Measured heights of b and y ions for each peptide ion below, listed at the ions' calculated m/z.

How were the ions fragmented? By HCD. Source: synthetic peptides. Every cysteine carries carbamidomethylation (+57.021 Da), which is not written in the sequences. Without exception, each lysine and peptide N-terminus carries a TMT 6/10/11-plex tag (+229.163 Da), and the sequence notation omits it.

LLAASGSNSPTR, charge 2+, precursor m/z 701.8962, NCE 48
175.119 Th / 67 [y1]
276.167 Th / 3 [y2]
343.254 Th / 100 [b1]
373.219 Th / 27 [y3]
456.338 Th / 62 [b2]
460.251 Th / 16 [y4]
527.375 Th / 53 [b3]
574.294 Th / 4 [y5]
598.413 Th / 26 [b4]
685.445 Th / 13 [b5]
718.348 Th / 5 [y7]
742.466 Th / 11 [b6]
805.380 Th / 4 [y8]
829.498 Th / 8 [b7]
876.417 Th / 7 [y9]
943.541 Th / 6 [b8]
947.454 Th / 15 [y10]
1060.538 Th / 12 [y11]
1228.673 Th / 4 [b11]

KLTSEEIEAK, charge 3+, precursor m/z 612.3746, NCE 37
294.218 Th / 14 [b1++]
350.760 Th / 11 [b2++]
376.276 Th / 32 [y1]
401.284 Th / 24 [b3++]
444.800 Th / 15 [b4++]
447.313 Th / 47 [y2]
509.321 Th / 42 [b5++]
573.842 Th / 100 [b6++]
576.355 Th / 53 [y3]
587.428 Th / 8 [b1]
630.384 Th / 31 [b7++]
689.440 Th / 27 [y4]
694.906 Th / 36 [b8++]
700.512 Th / 3 [b2]
730.424 Th / 10 [b9++]
801.560 Th / 2 [b3]
818.482 Th / 18 [y5]
888.592 Th / 2 [b4]
947.525 Th / 6 [y6]
1017.634 Th / 6 [b5]
1034.557 Th / 12 [y7]
1135.604 Th / 9 [y8]
1146.677 Th / 17 [b6]
1248.688 Th / 7 [y9]
1259.761 Th / 4 [b7]
1388.804 Th / 7 [b8]

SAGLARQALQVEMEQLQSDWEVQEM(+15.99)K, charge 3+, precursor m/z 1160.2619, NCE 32
317.202 Th / 14 [b1]
376.276 Th / 45 [y1]
388.239 Th / 10 [b2]
393.245 Th / 3 [b6++]
445.261 Th / 3 [b3]
457.274 Th / 3 [b7++]
492.793 Th / 3 [b8++]
523.311 Th / 28 [y2]
549.335 Th / 7 [b9++]
558.345 Th / 7 [b4]
613.364 Th / 24 [b10++]
629.382 Th / 7 [b5]
652.354 Th / 28 [y3]
662.899 Th / 24 [b11++]
727.420 Th / 69 [b12++]
780.412 Th / 52 [y4]
785.483 Th / 3 [b6]
792.940 Th / 24 [b13++]
857.461 Th / 62 [b14++]
879.481 Th / 34 [y5]
921.491 Th / 100 [b15++]
978.033 Th / 55 [b16++]
984.579 Th / 7 [b8]
1008.523 Th / 28 [y6]
1042.062 Th / 45 [b17++]
1085.578 Th / 10 [b18++]
1097.663 Th / 10 [b9]
1143.092 Th / 48 [b19++]
1194.603 Th / 24 [y7]
1225.721 Th / 7 [b10]
1236.131 Th / 7 [b20++]
1300.652 Th / 14 [b21++]
1309.630 Th / 10 [y8]
1324.790 Th / 7 [b11]
1396.662 Th / 10 [y9]
1453.832 Th / 3 [b12]
1524.720 Th / 7 [y10]

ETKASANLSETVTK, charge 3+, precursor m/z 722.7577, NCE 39
288.700 Th / 1 [y3++]
359.213 Th / 21 [b1]
376.276 Th / 54 [y1]
409.263 Th / 7 [b3++]
444.781 Th / 11 [b4++]
460.260 Th / 6 [b2]
477.323 Th / 83 [y2]
488.297 Th / 32 [b5++]
523.816 Th / 25 [b6++]
576.392 Th / 31 [y3]
580.837 Th / 100 [b7++]
637.379 Th / 32 [b8++]
677.440 Th / 35 [y4]
680.895 Th / 24 [b9++]
745.417 Th / 21 [b10++]
795.941 Th / 10 [b11++]
806.482 Th / 15 [y5]
817.518 Th / 5 [b3]
845.475 Th / 2 [b12++]
888.555 Th / 4 [b4]
893.514 Th / 26 [y6]
895.999 Th / 3 [b13++]
904.530 Th / 3 [y13++]
975.588 Th / 3 [b5]
1006.598 Th / 30 [y7]
1046.625 Th / 2 [b6]
1120.641 Th / 3 [y8]
1160.668 Th / 5 [b7]

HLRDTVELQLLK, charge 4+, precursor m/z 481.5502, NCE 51
184.118 Th / 2 [b1++]
240.660 Th / 1 [b2++]
251.152 Th / 5 [b4+++]
318.711 Th / 7 [b3++]
367.229 Th / 21 [b1]
376.224 Th / 33 [b4++]
376.276 Th / 100 [y1]
426.748 Th / 20 [b5++]
476.282 Th / 13 [b6++]
480.313 Th / 11 [b2]
489.360 Th / 52 [y2]
540.804 Th / 30 [b7++]
597.346 Th / 3 [b8++]
602.444 Th / 11 [y3]
636.414 Th / 2 [b3]
751.441 Th / 4 [b4]
852.489 Th / 4 [b5]
951.557 Th / 5 [b6]
1080.600 Th / 7 [b7]

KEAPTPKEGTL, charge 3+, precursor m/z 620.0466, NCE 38
132.102 Th / 2 [y1]
233.150 Th / 3 [y2]
294.218 Th / 10 [b1++]
358.739 Th / 100 [b2++]
394.258 Th / 88 [b3++]
437.266 Th / 11 [y6++]
442.784 Th / 16 [b4++]
493.308 Th / 53 [b5++]
536.316 Th / 7 [y8++]
571.835 Th / 2 [y9++]
587.428 Th / 6 [b1]
716.471 Th / 11 [b2]
720.463 Th / 3 [b7++]
776.472 Th / 6 [y5]
784.984 Th / 4 [b8++]
787.508 Th / 14 [b3]
813.495 Th / 1 [b9++]
864.019 Th / 1 [b10++]
873.524 Th / 54 [y6]
974.572 Th / 6 [y7]
985.608 Th / 11 [b5]
1071.625 Th / 24 [y8]
1142.662 Th / 6 [y9]
1271.704 Th / 3 [y10]

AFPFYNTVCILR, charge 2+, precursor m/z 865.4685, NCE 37
175.119 Th / 30 [y1]
288.203 Th / 4 [y2]
301.207 Th / 100 [b1]
401.287 Th / 5 [y3]
448.276 Th / 65 [b2]
545.328 Th / 4 [b3]
561.318 Th / 7 [y4]
641.834 Th / 2 [y10++]
660.386 Th / 6 [y5]
692.397 Th / 24 [b4]
715.368 Th / 1 [y11++]
761.434 Th / 8 [y6]
855.460 Th / 19 [b5]
875.477 Th / 12 [y7]
969.503 Th / 13 [b6]
1038.540 Th / 14 [y8]
1070.551 Th / 8 [b7]
1169.619 Th / 7 [b8]
1185.609 Th / 13 [y9]
1282.661 Th / 82 [y10]
1329.650 Th / 4 [b9]
1429.730 Th / 27 [y11]
1442.734 Th / 2 [b10]
1555.818 Th / 9 [b11]

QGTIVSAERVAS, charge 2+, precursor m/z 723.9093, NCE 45
106.050 Th / 5 [y1]
177.087 Th / 6 [y2]
358.229 Th / 48 [b1]
415.250 Th / 31 [b2]
432.257 Th / 37 [y4]
516.298 Th / 100 [b3]
561.299 Th / 6 [y5]
586.335 Th / 17 [b9++]
629.382 Th / 93 [b4]
632.336 Th / 8 [y6]
635.869 Th / 3 [b10++]
719.368 Th / 12 [y7]
728.450 Th / 44 [b5]
815.482 Th / 26 [b6]
818.437 Th / 9 [y8]
886.520 Th / 13 [b7]
931.521 Th / 8 [y9]
1015.562 Th / 12 [b8]
1032.568 Th / 11 [y10]
1089.590 Th / 14 [y11]

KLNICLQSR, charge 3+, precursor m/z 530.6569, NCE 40
175.119 Th / 50 [y1]
262.151 Th / 12 [y2]
294.218 Th / 34 [b1++]
350.760 Th / 20 [b2++]
390.210 Th / 12 [y3]
407.781 Th / 100 [b3++]
464.323 Th / 47 [b4++]
503.294 Th / 20 [y4]
544.339 Th / 76 [b5++]
587.428 Th / 7 [b1]
600.881 Th / 19 [b6++]
663.324 Th / 33 [y5]
664.910 Th / 12 [b7++]
700.512 Th / 2 [b2]
708.426 Th / 20 [b8++]
776.408 Th / 19 [y6]
814.555 Th / 10 [b3]
890.451 Th / 28 [y7]
927.639 Th / 3 [b4]
1003.535 Th / 33 [y8]
1087.670 Th / 4 [b5]

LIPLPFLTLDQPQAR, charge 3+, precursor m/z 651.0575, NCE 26
175.119 Th / 5 [y1]
246.156 Th / 4 [y2]
343.254 Th / 3 [b1]
414.222 Th / 3 [y7++]
456.338 Th / 21 [b2]
464.746 Th / 4 [y8++]
471.267 Th / 43 [y4]
553.391 Th / 2 [b3]
599.326 Th / 28 [y5]
643.349 Th / 15 [y11++]
666.475 Th / 100 [b4]
714.353 Th / 70 [y6]
827.437 Th / 28 [y7]
910.596 Th / 36 [b6]
928.485 Th / 49 [y8]
1023.680 Th / 10 [b7]
1041.569 Th / 14 [y9]
1124.728 Th / 4 [b8]
1188.637 Th / 5 [y10]
1285.690 Th / 4 [y11]